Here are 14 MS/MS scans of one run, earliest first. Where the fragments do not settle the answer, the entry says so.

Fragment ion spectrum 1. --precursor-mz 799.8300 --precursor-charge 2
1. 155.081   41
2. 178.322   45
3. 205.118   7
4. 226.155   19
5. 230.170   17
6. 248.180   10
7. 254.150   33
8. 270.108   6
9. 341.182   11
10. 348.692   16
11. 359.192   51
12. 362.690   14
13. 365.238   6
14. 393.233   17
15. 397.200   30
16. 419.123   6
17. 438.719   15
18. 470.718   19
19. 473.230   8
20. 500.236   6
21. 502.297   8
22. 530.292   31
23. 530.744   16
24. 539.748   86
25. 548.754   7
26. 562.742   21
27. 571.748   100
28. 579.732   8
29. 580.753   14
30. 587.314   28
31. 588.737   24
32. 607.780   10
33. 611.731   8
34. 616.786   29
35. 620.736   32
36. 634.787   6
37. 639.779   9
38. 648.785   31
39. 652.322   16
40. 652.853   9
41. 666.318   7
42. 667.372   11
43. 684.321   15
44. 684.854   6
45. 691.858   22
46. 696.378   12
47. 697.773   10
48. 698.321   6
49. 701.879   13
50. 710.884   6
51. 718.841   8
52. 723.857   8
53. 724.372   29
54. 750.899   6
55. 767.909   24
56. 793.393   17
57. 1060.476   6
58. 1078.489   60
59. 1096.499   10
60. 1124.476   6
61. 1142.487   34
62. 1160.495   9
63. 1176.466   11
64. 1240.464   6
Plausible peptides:
1. (tmt)-YHGHS(ph)M(ox)SDPGVS	99%
Chemical formula: C61[13C]4H97N17[15N]O25PS
Source protein: Pyruvate dehydrogenase E1 component subunit alpha, somatic form, mitochondrial (Pdha1, P35486)
Specificity: one end was not made by the enzyme
Peak labels: 205.118: y2, 359.192: y4, 393.233: b1, 530.292: b2, 587.314: b3, 724.372: b4, 1240.464: b8, 620.736: b8++, 697.773: b10++, 341.182: y4-H2O, 793.393: b5-H3PO4, 470.718: b6-H3PO4++, 1142.487: b8-H3PO4, 1176.466: b8-CH4SO, 571.748: b8-H3PO4++, 611.731: b8-H2O++, 648.785: b10-H3PO4++, 698.321: b11-H3PO4++, 365.238: a1, 502.297: a2, 696.378: a4, 254.150: int(PGV), 270.108: int(DPG), 230.170: intact tag

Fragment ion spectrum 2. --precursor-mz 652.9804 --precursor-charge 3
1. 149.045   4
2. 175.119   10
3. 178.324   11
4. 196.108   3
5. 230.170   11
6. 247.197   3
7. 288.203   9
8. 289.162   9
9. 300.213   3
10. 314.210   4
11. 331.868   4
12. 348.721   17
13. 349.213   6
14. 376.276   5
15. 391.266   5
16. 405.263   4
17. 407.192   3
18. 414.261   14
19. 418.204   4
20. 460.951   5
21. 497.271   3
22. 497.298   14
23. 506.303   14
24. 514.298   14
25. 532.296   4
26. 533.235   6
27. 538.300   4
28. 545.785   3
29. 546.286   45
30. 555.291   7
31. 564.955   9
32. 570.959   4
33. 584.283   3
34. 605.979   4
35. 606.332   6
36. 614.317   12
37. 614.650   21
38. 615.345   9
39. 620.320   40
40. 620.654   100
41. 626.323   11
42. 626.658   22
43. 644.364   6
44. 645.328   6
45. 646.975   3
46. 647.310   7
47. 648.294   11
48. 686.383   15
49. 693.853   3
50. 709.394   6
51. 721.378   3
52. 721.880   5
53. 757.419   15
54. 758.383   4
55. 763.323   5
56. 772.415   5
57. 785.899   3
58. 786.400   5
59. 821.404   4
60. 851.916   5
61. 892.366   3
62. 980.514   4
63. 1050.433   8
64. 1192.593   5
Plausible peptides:
1. (tmt)-RLQSIGT(ph)EN(deam)TEENR	45%
Peak labels: 175.119: y1, 289.162: y2, 418.204: y3, 648.294: y5, 763.323: y6, 892.366: y7, 314.210: b3++, 348.721: b4-H2O++, 349.213: b4-NH3++, 405.263: b5-H2O++, 606.332: b9-H3PO4++, 721.378: b11-H3PO4++, 785.899: b12-H3PO4++, 620.320: precursor-H3PO4+++, 646.975: precursor-H2O+++, 647.310: precursor-NH3+++, 230.170: intact tag, 721.880: b11-H3PO4++ 13C, 786.400: b12-H3PO4++ 13C

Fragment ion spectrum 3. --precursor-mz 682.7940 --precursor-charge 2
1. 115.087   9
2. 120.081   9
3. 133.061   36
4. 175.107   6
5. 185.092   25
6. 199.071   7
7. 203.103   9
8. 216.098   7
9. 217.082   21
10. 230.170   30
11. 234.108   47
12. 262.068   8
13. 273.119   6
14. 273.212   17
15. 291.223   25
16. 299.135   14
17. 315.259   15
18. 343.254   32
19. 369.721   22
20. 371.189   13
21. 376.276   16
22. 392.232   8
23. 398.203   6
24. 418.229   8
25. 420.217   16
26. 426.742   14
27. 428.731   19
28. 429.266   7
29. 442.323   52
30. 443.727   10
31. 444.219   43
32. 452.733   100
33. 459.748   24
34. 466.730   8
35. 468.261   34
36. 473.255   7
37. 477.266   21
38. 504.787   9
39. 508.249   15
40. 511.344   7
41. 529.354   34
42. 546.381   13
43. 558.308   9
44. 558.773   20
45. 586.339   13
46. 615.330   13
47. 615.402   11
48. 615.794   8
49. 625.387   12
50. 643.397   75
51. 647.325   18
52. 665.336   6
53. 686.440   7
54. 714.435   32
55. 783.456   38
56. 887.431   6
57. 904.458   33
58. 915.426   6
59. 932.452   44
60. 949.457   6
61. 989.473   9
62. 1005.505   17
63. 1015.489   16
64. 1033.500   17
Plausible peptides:
1. (tmt)-IVSNAS(ph)C(mmts)TTN	99%
Chemical formula: C48[13C]4H91N13[15N]O22PS2
Specificity: one end was not made by the enzyme
Peak labels: 133.061: y1, 234.108: y2, 343.254: b1, 442.323: b2, 529.354: b3, 643.397: b4, 714.435: b5, 216.098: y2-H2O, 217.082: y2-NH3, 511.344: b3-H2O, 625.387: b4-H2O, 783.456: b6-H3PO4, 932.452: b7-H3PO4, 1033.500: b8-H3PO4, 315.259: a1, 615.402: a4, 686.440: a5, 273.119: int(SNA), 230.170: intact tag

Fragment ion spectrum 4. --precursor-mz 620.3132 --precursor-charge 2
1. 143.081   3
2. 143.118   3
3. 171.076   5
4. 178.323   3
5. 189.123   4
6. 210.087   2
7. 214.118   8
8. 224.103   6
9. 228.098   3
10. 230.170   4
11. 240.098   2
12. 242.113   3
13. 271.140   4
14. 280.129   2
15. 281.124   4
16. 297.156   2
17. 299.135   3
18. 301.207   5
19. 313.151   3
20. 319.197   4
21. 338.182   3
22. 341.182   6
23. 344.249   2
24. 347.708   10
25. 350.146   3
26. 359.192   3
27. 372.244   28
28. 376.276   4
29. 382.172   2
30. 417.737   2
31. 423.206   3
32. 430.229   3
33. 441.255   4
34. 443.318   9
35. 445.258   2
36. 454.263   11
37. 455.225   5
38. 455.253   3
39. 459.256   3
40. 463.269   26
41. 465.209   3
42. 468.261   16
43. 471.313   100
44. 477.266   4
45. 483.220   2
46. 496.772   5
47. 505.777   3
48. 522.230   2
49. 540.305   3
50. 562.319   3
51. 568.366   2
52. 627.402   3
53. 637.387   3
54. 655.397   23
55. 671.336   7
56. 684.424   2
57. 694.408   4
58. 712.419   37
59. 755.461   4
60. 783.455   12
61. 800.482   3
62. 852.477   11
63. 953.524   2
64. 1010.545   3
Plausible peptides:
1. (tmt)-AAVPSGAS(ph)TGI	65%
2. (tmt)-AAVPSGAST(ph)GI	30%
Peak labels for the first candidate: 189.123: y2, 301.207: b1, 372.244: b2, 471.313: b3, 568.366: b4, 655.397: b5, 712.419: b6, 783.455: b7, 359.192: y4-H3PO4, 430.229: y5-H3PO4, 671.336: y8-H3PO4, 637.387: b5-H2O, 694.408: b6-H2O, 852.477: b8-H3PO4, 953.524: b9-H3PO4, 1010.545: b10-H3PO4, 344.249: a2, 443.318: a3, 627.402: a5, 684.424: a6, 755.461: a7, 224.103: int(PSG-H2O), 242.113: int(PSG), 313.151: int(PSGA), 341.182: int(VPSG), 230.170: intact tag

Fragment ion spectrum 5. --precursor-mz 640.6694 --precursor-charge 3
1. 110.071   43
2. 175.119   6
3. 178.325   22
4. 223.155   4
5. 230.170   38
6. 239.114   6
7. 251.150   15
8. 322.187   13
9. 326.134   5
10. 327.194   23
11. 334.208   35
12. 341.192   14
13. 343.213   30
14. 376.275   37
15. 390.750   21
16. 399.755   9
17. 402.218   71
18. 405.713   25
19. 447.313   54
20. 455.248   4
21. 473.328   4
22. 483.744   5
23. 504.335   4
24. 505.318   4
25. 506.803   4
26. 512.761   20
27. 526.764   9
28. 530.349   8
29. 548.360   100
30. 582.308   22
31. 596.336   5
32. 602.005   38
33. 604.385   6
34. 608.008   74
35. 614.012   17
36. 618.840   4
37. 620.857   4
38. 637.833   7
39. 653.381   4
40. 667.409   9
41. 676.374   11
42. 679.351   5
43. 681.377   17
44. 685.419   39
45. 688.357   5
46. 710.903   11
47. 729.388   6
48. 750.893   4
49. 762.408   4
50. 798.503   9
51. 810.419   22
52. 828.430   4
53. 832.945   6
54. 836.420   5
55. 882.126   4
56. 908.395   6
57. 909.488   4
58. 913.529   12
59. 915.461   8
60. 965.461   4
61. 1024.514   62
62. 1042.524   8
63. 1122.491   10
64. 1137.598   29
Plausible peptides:
1. (tmt)-GN(deam)PT(ph)VEVDLHTAK(tmt)	90%
Chemical formula: C75[13C]8H137N18[15N]2O29P
Source protein: Beta-enolase (Eno3, P21550)
Peak labels: 376.275: y1, 447.313: y2, 548.360: y3, 685.419: y4, 343.213: y4++, 798.503: y5, 399.755: y5++, 913.529: y6, 506.803: y7++, 620.857: y9++, 402.218: b2, 908.395: b6, 1122.491: b8, 530.349: y3-H2O, 667.409: y4-H2O, 334.208: y4-H2O++, 390.750: y5-H2O++, 710.903: y11-H3PO4++, 750.893: y11-H2O++, 582.308: b4-H3PO4, 681.377: b5-H3PO4, 810.419: b6-H3PO4, 909.488: b7-H3PO4, 1024.514: b8-H3PO4, 1137.598: b9-H3PO4, 637.833: b10-H3PO4++, 688.357: b11-H3PO4++, 608.008: precursor-H3PO4+++, 223.155: int(LH-CO), 239.114: int(HT), 251.150: int(LH), 110.071: imm(H), 230.170: intact tag

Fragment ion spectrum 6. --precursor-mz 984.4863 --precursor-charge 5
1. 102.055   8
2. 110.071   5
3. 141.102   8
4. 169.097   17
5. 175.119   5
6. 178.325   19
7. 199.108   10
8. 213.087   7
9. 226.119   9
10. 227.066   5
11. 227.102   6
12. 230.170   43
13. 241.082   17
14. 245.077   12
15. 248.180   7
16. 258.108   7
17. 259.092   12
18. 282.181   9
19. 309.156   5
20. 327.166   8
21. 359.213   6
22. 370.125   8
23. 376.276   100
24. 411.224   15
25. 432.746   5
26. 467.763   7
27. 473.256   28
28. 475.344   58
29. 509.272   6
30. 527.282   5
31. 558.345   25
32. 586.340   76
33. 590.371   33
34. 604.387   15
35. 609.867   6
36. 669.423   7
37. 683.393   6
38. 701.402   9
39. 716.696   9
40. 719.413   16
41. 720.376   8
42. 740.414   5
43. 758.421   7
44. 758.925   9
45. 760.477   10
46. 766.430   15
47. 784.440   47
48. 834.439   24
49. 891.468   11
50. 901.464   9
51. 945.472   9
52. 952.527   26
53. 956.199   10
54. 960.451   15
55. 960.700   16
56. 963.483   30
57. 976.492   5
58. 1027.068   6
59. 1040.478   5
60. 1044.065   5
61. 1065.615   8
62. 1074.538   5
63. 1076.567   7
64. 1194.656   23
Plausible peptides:
1. (tmt)-ENIPTPALEPQTTVIHNPDGNK(tmt)ES(ph)TESSNTTIEDEDVK(tmt) as its M+1 isotope	15%
2. (tmt)-ENIPTPALEPQTTVIHNPDGNK(tmt)ESTES(ph)SNTTIEDEDVK(tmt) as its M+1 isotope	10%
3. (tmt)-ENIPTPALEPQTTVIHNPDGNK(tmt)ESTESS(ph)NTTIEDEDVK(tmt) as its M+1 isotope	10%
4. (tmt)-ENIPTPALEPQTT(ph)VIHNPDGNK(tmt)ESTESSNTTIEDEDVK(tmt) as its M+1 isotope	10%
Peak labels for the first candidate: 376.276: y1, 475.344: y2, 590.371: y3, 719.413: y4, 834.439: y5, 963.483: y6, 1076.567: y7, 359.213: b1, 473.256: b2, 586.340: b3, 683.393: b4, 784.440: b5, 952.527: b7, 1065.615: b8, 1194.656: b9, 701.402: y4-H2O, 945.472: y6-H2O, 766.430: b5-H2O, 558.345: a3, 141.102: int(PA-CO), 169.097: int(PA), 199.108: int(PT), 213.087: int(PD), 226.119: int(PQ), 227.066: int(ED-H2O), 227.102: int(EP), 245.077: int(ED), 282.181: int(PAL), 309.156: int(PQT-H2O), 327.166: int(PQT), 411.224: int(PALE), 527.282: int(PQTTV), 102.055: imm(E), 110.071: imm(H), 230.170: intact tag

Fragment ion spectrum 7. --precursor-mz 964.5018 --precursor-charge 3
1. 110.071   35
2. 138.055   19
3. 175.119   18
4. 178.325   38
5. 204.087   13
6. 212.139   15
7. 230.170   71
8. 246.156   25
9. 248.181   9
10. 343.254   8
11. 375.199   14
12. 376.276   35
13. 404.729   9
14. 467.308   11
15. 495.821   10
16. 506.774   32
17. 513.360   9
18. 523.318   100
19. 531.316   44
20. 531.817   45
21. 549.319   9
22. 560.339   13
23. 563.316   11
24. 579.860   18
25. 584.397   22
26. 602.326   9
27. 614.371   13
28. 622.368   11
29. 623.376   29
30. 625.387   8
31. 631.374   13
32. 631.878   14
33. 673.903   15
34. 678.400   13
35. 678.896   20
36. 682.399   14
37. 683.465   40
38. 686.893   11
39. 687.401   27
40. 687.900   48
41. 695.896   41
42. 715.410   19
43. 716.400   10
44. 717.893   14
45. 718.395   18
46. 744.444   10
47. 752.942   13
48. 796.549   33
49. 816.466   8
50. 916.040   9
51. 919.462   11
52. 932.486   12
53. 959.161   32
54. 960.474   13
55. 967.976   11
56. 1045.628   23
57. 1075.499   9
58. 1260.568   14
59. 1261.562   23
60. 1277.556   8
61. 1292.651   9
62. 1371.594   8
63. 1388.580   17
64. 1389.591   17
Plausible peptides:
1. (tmt)-K(tmt)LETDISQ(deam)IQGEMEDIVQEAR	65%
2. (tmt)-K(tmt)LETDISQIQGEMEDIVQ(deam)EAR	5%
Peak labels for the first candidate: 175.119: y1, 246.156: y2, 375.199: y3, 602.326: y5, 715.410: y6, 1045.628: b5, 523.318: b5++, 579.860: b6++, 623.376: b7++, 687.900: b8++, 744.444: b9++, 614.371: b7-H2O++, 678.896: b8-H2O++, 230.170: intact tag

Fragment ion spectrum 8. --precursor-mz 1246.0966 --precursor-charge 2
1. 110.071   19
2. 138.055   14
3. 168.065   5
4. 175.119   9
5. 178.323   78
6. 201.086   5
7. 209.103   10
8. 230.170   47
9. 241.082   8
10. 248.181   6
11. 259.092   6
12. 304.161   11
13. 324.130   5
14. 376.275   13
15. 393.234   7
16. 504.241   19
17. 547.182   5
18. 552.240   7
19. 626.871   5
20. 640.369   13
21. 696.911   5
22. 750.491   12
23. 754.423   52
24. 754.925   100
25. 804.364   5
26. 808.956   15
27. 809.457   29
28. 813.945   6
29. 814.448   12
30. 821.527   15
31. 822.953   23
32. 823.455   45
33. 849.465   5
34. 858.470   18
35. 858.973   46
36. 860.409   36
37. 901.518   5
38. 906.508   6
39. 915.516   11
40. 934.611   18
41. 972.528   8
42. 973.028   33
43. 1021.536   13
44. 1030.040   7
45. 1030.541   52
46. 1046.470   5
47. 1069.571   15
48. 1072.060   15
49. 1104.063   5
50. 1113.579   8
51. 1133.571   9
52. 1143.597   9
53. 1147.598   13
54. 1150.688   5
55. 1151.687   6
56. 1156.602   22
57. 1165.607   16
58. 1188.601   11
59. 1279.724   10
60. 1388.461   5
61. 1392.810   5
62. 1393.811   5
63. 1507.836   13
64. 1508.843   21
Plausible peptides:
1. (tmt)-YK(tmt)AISEELDHALNDM(ox)T(ph)S	98%
Chemical formula: C98[13C]8H170N23[15N]2O39PS
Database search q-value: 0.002
Source protein: Tropomyosin alpha-1 chain (Tpm1, P58771)
Specificity: one end was not made by the enzyme
Peak labels: 393.234: b1, 750.491: b2, 821.527: b3, 934.611: b4, 1150.688: b6, 1279.724: b7, 1392.810: b8, 696.911: b8++, 1507.836: b9, 754.423: b9++, 822.953: b10++, 858.470: b11++, 813.945: b10-H2O++, 849.465: b11-H2O++, 906.508: b12-NH3++, 324.130: int(DHA), 110.071: imm(H), 230.170: intact tag, 823.455: b10++ 13C, 1151.687: b6 13C, 1393.811: b8 13C, 1508.843: b9 13C

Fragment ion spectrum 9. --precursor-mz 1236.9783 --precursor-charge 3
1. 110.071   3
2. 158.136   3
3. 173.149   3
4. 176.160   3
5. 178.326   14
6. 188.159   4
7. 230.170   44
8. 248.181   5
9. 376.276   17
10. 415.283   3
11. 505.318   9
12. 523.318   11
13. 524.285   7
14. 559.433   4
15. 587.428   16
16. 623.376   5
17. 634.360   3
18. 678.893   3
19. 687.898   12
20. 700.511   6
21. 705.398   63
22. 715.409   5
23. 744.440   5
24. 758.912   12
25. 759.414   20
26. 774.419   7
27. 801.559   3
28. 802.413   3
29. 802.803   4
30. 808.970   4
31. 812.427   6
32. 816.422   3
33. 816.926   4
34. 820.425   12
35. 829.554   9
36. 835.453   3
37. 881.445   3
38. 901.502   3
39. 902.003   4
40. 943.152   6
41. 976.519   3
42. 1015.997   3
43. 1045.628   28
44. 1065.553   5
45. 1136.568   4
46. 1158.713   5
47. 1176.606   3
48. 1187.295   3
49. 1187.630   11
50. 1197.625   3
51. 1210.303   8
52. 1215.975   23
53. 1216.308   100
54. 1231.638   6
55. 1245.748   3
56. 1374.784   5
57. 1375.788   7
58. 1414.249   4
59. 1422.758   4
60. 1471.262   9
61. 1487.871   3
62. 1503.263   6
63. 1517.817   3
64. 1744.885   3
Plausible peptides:
1. (tmt)-K(tmt)LETDISQIQGEM(ox)EDIVQEARN(deam)AEEK(tmt) as its M+1 isotope	60%
2. (tmt)-K(tmt)LETDISQ(deam)IQGEM(ox)EDIVQEARNAEEK(tmt) as its M+1 isotope	30%
Peak labels for the first candidate: 376.276: y1, 505.318: y2, 634.360: y3, 705.398: y4, 820.425: y5, 976.519: y6, 524.285: y7++, 1176.606: y8, 758.912: y11++, 816.422: y12++, 587.428: b1, 700.511: b2, 829.554: b3, 415.283: b3++, 1045.628: b5, 523.318: b5++, 1158.713: b6, 1245.748: b7, 623.376: b7++, 802.413: y5-H2O, 678.893: b8-NH3++, 559.433: a1, 801.559: a3, 230.170: intact tag, 759.414: y11++ 13C, 816.926: y12++ 13C

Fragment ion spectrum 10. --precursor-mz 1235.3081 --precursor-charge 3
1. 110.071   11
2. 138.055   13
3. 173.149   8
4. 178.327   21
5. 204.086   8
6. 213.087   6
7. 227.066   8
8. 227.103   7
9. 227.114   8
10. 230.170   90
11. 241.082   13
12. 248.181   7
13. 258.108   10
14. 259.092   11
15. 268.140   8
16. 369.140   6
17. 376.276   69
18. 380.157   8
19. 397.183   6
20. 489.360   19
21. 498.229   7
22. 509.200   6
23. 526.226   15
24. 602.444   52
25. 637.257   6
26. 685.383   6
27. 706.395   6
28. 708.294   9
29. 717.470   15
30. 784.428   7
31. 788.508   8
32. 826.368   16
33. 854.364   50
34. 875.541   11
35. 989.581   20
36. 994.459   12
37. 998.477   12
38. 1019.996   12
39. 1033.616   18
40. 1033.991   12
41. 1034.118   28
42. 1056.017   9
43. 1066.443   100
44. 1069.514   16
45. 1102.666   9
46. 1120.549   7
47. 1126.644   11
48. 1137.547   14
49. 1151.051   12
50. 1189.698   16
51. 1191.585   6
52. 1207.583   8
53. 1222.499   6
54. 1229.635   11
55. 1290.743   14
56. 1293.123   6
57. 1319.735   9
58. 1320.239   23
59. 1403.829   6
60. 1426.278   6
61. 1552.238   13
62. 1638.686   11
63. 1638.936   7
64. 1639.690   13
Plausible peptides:
1. (tmt)-EEQAEPDGTEVADK(tmt)AAYLTSLNSADLLK(tmt) plus a potassium ion in place of a proton (+37.956 Da), site not determined	90%
Source protein: Myosin-4 (Myh4, Q5SX39)
Peak labels: 376.276: y1, 489.360: y2, 602.444: y3, 717.470: y4, 788.508: y5, 875.541: y6, 989.581: y7, 1102.666: y8, 1189.698: y9, 1290.743: y10, 1403.829: y11, 1033.616: y15++, 1126.644: y17++, 1319.735: y21++, 1066.443: b7, 1638.686: b13, 998.477: b14++, 1033.991: b15++, 1069.514: b16++, 1151.051: b17++, 1207.583: b18++, 1293.123: b20-NH3++, 1229.635: precursor-NH3+++, 213.087: int(PD), 227.103: int(EP), 258.108: int(EQ), 230.170: intact tag, 1034.118: y15++ 13C, 1320.239: y21++ 13C, 1639.690: b13 13C

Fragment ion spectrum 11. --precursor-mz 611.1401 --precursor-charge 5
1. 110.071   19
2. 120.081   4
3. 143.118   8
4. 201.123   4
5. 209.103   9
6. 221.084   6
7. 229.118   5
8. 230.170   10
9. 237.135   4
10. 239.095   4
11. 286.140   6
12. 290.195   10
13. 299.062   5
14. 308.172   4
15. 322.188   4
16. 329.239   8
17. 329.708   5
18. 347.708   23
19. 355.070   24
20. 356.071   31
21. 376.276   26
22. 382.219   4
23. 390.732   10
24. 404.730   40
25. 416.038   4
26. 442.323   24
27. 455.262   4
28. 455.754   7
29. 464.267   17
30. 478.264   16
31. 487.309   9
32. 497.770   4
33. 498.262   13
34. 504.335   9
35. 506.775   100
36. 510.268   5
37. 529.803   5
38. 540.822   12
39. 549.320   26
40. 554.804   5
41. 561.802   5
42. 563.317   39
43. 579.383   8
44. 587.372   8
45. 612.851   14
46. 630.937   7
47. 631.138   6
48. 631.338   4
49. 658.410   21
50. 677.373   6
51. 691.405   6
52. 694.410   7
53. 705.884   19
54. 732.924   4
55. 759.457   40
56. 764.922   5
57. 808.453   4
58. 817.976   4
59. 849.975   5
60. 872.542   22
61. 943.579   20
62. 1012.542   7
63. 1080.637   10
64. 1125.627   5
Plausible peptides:
1. (tmt)-VIHDNFGIVEGLM(ox)TTVHAITAT(-h2o)QK(tmt)	90%
Chemical formula: C131[13C]8H225N33[15N]2O39S
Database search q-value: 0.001
Peak labels: 376.276: y1, 504.335: y2, 587.372: y3, 658.410: y4, 329.708: y4++, 759.457: y5, 872.542: y6, 943.579: y7, 1080.637: y8, 540.822: y8++, 691.405: y11++, 764.922: y12++, 849.975: y14++, 329.239: b1, 442.323: b2, 579.383: b3, 290.195: b3++, 694.410: b4, 347.708: b4++, 808.453: b5, 404.730: b5++, 478.264: b6++, 1012.542: b7, 506.775: b7++, 1125.627: b8, 563.317: b8++, 612.851: b9++, 677.373: b10++, 705.884: b11++, 487.309: y2-NH3, 732.924: y12-CH4SO++, 817.976: y14-CH4SO++, 497.770: b7-H2O++, 498.262: b7-NH3++, 554.804: b8-NH3++, 201.123: int(TV), 209.103: int(HA), 229.118: int(VE), 237.135: int(VH), 286.140: int(VEG), 308.172: int(VHA), 322.188: int(HAI), 110.071: imm(H), 120.081: imm(F), 230.170: intact tag

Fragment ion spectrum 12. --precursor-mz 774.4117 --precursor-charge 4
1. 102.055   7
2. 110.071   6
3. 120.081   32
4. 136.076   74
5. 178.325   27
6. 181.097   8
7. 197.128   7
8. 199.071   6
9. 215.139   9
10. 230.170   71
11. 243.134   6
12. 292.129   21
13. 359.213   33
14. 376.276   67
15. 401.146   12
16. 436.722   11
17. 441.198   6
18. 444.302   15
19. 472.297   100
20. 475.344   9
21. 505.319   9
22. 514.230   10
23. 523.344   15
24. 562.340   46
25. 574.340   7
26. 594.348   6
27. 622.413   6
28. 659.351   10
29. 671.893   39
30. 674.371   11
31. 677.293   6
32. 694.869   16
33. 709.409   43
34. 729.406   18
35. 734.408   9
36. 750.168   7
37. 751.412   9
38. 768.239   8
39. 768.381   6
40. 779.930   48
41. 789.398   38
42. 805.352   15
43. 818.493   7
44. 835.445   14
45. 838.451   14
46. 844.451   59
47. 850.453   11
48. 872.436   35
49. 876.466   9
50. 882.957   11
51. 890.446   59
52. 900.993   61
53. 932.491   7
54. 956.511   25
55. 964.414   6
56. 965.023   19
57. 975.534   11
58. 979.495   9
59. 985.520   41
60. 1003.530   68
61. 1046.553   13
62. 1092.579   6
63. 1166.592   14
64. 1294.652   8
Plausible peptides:
1. (tmt)-ELW(ox)DTLYQLETDK(tmt)FEFGEK(tmt)	90%
Chemical formula: C135[13C]12H219N26[15N]3O43
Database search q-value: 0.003
Source protein: Troponin T, fast skeletal muscle (Tnnt3, Q9QZ47)
Peak labels: 376.276: y1, 505.319: y2, 562.340: y3, 709.409: y4, 838.451: y5, 985.520: y6, 671.893: y7++, 729.406: y8++, 779.930: y9++, 844.451: y10++, 900.993: y11++, 965.023: y12++, 1046.553: y13++, 359.213: b1, 472.297: b2, 674.371: b3, 789.398: b4, 890.446: b5, 1003.530: b6, 1166.592: b7, 1294.652: b8, 835.445: y10-H2O++, 956.511: y12-NH3++, 872.436: b5-H2O, 444.302: a2, 975.534: a6, 197.128: int(TL-H2O), 215.139: int(TL), 243.134: int(LE), 292.129: int(YQ), 574.340: int(TDK(tmt)), 102.055: imm(E), 120.081: imm(F), 136.076: imm(Y), 230.170: intact tag

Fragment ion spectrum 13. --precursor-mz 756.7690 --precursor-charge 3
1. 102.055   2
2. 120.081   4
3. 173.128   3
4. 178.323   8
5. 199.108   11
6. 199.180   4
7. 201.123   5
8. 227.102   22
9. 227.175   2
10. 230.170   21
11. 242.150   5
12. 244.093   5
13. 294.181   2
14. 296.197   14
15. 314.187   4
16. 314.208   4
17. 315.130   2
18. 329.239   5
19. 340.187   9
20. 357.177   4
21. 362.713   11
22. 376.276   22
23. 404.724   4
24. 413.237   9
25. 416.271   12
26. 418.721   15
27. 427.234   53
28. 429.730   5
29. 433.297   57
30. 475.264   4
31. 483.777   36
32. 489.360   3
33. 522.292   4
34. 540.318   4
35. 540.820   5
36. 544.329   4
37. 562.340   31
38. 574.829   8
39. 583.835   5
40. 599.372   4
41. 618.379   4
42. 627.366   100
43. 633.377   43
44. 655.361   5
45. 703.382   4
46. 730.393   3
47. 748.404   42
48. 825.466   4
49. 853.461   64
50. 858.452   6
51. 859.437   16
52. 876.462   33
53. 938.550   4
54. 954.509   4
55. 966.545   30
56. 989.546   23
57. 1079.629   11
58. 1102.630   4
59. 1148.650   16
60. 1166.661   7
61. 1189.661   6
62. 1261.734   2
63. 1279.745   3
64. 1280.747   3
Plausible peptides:
1. (tmt)-VSPNPELLSLLQN(deam)AEGK(tmt)	99%
Chemical formula: C95[13C]8H172N22[15N]2O32
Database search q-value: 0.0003
Source protein: Synaptopodin-2 (Synpo2, Q91YE8)
Peak labels: 376.276: y1, 433.297: y2, 562.340: y3, 633.377: y4, 748.404: y5, 876.462: y6, 989.546: y7, 1102.630: y8, 1189.661: y9, 329.239: b1, 416.271: b2, 627.366: b4, 853.461: b6, 966.545: b7, 1079.629: b8, 1166.661: b9, 1279.745: b10, 544.329: y3-H2O, 730.393: y5-H2O, 858.452: y6-H2O, 859.437: y6-NH3, 429.730: y6-H2O++, 1148.650: b9-H2O, 1261.734: b10-H2O, 599.372: a4, 825.466: a6, 938.550: a7, 173.128: int(LS-CO), 199.108: int(PE-CO), 199.180: int(LL-CO), 201.123: int(LS), 227.102: int(PE), 227.175: int(LL), 242.150: int(LQ), 244.093: int(QN(deam)), 296.197: int(LLS-H2O), 314.208: int(LLS), 315.130: int(QN(deam)A), 340.187: int(PEL), 357.177: int(LQN(deam)), 102.055: imm(E), 230.170: intact tag, 1280.747: b10 13C

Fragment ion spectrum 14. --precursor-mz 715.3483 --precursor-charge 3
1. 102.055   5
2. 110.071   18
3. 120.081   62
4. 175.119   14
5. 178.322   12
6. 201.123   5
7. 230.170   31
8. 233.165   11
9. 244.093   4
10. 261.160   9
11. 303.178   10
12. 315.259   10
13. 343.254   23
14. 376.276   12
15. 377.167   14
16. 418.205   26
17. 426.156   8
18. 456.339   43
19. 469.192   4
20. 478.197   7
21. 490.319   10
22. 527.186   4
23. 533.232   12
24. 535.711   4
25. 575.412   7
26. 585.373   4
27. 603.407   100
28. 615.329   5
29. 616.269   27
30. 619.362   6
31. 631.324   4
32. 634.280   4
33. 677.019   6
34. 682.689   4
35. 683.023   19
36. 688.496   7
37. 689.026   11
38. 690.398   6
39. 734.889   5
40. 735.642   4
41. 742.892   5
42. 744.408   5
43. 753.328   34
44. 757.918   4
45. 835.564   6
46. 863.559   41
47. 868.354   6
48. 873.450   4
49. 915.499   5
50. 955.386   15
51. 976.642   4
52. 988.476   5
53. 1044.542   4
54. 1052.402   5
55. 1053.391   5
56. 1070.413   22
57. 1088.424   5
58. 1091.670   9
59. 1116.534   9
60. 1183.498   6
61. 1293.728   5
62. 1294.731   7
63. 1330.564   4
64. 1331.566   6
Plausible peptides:
1. (tmt)-ILFIFIDSDHT(ph)DN(deam)QR	50%
2. (tmt)-ILFIFIDSDHT(ph)DNQ(deam)R	20%
Peak labels for the first candidate: 175.119: y1, 303.178: y2, 418.205: y3, 533.232: y4, 426.156: y6++, 527.186: y8++, 343.254: b1, 456.339: b2, 603.407: b3, 863.559: b5, 976.642: b6, 1091.670: b7, 1293.728: b9, 616.269: y5-H3PO4, 753.328: y6-H3PO4, 377.167: y6-H3PO4++, 868.354: y7-H3PO4, 955.386: y8-H3PO4, 478.197: y8-H3PO4++, 1070.413: y9-H3PO4, 535.711: y9-H3PO4++, 1183.498: y10-H3PO4, 1330.564: y11-H3PO4, 315.259: a1, 575.412: a3, 835.564: a5, 682.689: precursor-H3PO4+++, 233.165: int(LF-CO), 244.093: int(N(deam)Q), 261.160: int(LF), 110.071: imm(H), 120.081: imm(F), 230.170: intact tag, 1294.731: b9 13C, 1331.566: y11-H3PO4 13C

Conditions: The sample under study is from Mus musculus. The sample: strain: C57BL/6J; material: quadriceps muscle; extract: TiO2 phosphopeptide enrichment (acetyl-lysine flow-through); sex: male; mixed groups: young, aged, aged + Corylin, pooled reference. Enzyme used for proteolysis: trypsin. Spectra were acquired on Orbitrap Fusion Lumos.